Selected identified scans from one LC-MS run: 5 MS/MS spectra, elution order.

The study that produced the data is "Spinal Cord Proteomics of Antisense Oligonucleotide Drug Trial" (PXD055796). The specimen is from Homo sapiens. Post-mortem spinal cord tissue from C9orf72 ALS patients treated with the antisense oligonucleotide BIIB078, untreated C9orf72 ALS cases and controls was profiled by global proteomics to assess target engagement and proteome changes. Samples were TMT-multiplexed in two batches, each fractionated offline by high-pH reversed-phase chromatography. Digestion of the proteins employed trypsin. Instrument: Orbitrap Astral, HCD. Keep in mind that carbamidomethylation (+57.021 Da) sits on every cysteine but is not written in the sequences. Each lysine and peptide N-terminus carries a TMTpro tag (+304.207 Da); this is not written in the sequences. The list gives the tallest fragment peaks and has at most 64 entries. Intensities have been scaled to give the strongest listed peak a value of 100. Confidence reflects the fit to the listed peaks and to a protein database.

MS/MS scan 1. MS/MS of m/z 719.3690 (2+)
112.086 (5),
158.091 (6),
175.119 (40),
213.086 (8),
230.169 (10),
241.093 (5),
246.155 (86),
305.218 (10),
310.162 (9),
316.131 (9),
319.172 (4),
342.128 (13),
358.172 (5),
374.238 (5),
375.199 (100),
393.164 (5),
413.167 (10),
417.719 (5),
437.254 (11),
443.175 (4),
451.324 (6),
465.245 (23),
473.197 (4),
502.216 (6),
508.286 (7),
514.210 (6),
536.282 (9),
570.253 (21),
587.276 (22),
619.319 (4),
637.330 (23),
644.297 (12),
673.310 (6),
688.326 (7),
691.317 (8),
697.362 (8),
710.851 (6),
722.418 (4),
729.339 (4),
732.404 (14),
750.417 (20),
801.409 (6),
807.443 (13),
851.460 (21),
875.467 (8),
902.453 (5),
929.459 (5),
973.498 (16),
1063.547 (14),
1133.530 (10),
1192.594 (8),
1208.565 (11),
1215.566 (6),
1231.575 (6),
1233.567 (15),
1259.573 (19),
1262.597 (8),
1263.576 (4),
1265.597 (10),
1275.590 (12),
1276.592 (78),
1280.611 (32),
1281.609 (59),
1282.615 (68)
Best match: CATITPDEAR
Probability: 0.99
Ion assignments:
mz,ion
112.086,imm R-NH3
158.091,y1-NH3
175.119,y1
213.086,internal PD
246.155,y2
342.128,internal PDE
358.172,y3-NH3
375.199,y3
413.167,internal PDEA
437.254,a1
443.175,internal TPDE
465.245,b1
473.197,y4-NH3
508.286,a2
536.282,b2
570.253,y5-NH3
587.276,y5
619.319,b3-H2O
637.330,b3
688.326,y6
710.851,precursor-NH3^2
722.418,a4
732.404,b4-H2O
750.417,b4
801.409,y7
851.460,b5
902.453,y8
973.498,y9
1063.547,b7
1192.594,b8

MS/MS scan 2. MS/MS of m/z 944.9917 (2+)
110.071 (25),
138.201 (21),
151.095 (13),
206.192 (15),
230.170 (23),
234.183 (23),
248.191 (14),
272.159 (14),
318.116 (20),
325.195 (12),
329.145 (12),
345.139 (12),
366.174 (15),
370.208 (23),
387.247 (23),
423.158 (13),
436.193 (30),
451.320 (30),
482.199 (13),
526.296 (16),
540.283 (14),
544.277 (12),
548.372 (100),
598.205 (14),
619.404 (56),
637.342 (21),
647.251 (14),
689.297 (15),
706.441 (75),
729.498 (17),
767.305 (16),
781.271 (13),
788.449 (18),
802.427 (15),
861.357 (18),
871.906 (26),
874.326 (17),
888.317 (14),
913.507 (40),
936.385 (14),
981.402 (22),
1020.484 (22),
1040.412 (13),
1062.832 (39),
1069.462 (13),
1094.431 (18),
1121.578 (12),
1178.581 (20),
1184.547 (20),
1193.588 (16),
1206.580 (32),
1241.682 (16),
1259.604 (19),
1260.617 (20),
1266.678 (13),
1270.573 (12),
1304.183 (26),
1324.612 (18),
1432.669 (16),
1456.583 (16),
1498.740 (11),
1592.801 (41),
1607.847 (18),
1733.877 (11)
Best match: SM(ox)EDSVDVSAPK
Probability: 0.90
Ion assignments:
mz,ion
451.320,y1
548.372,y2
619.404,y3
706.441,y4
1020.484,b7-CH4SO
1206.580,b9-CH4SO
1270.573,b9

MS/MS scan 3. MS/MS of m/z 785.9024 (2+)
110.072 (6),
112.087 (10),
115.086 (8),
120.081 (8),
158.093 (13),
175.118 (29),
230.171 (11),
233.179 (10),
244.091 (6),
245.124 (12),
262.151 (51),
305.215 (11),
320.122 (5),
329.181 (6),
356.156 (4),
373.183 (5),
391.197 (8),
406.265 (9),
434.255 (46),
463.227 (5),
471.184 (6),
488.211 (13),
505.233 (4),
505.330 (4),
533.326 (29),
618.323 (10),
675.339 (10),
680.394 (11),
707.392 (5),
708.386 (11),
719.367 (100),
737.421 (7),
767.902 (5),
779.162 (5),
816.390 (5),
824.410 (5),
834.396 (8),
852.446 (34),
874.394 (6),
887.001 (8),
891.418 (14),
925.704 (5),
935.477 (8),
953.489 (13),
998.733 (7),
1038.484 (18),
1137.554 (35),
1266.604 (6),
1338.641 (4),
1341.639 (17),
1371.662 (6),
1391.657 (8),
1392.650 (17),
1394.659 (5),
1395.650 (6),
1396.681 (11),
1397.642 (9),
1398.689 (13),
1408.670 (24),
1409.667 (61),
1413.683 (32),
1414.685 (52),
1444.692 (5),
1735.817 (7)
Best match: EVFGDTLNESR
Probability: 0.99
Ion assignments:
mz,ion
112.087,imm R-NH3
120.081,imm F
158.093,y1-NH3
175.118,y1
244.091,internal NE
245.124,y2-NH3
262.151,y2
305.215,cleaved tag
320.122,internal FGD
329.181,internal TLN
373.183,y3-H2O
391.197,y3
406.265,a1
434.255,b1
488.211,y4-NH3
505.233,y4
505.330,a2
533.326,b2
618.323,y5
680.394,b3
719.367,y6
737.421,b4
816.390,y7-H2O
834.396,y7
852.446,b5
874.394,y8-NH3
891.418,y8
935.477,b6-H2O
953.489,b6
1038.484,y9
1137.554,y10
1396.681,b10

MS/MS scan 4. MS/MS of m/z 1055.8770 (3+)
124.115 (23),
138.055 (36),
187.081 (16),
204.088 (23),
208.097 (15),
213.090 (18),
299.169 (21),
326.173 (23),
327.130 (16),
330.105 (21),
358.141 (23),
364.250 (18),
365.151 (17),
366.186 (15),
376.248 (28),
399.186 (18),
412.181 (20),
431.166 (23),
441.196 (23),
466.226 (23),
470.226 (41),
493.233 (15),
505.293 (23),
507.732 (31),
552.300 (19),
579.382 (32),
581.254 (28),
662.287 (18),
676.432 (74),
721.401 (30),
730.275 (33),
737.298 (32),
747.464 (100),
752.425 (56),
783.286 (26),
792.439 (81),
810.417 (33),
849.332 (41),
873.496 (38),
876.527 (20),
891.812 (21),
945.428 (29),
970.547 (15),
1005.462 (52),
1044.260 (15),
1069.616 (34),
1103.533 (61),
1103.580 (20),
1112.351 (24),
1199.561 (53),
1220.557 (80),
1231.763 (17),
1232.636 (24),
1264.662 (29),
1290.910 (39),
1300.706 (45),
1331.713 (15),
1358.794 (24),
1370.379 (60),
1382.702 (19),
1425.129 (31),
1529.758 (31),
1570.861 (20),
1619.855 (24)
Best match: TDVTAPDVEVSQPGM(ox)EVDVEAPGAK
Probability: 0.90
Ion assignments:
mz,ion
441.196,internal PDVE
579.382,y3
676.432,y4
721.401,b4
747.464,y5
792.439,b5
810.417,y13^2
876.527,y6
1103.580,b8
1232.636,b9
1300.706,y10-H2O
1331.713,b10
1529.758,b12-NH3
1619.855,y13

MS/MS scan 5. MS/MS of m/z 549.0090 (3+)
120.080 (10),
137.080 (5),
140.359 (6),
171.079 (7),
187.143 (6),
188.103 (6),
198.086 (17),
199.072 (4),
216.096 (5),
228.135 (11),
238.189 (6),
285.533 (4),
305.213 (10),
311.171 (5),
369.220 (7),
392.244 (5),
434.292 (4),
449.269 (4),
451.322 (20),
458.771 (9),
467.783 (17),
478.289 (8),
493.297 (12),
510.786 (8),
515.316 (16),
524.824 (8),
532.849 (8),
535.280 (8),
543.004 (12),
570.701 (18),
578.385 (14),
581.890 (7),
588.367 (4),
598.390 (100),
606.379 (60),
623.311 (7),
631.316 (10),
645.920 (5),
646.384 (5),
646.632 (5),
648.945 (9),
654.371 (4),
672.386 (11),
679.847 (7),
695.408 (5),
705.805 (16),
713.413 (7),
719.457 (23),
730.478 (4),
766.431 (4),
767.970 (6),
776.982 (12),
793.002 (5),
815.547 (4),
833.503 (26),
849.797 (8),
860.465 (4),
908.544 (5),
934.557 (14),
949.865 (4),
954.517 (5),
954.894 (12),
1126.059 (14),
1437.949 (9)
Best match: STLINTLFK
Probability: 0.99
Ion assignments:
mz,ion
120.080,imm F
188.103,internal NT-CO
198.086,internal NT-H2O
216.096,internal NT
228.135,internal IN
305.213,cleaved tag
392.244,b1
434.292,y1-NH3
451.322,y1
493.297,b2
543.004,precursor-H2O^3
578.385,a3
588.367,b3-H2O
598.390,y2
606.379,b3
719.457,b4
833.503,b5
908.544,y5-H2O
934.557,b6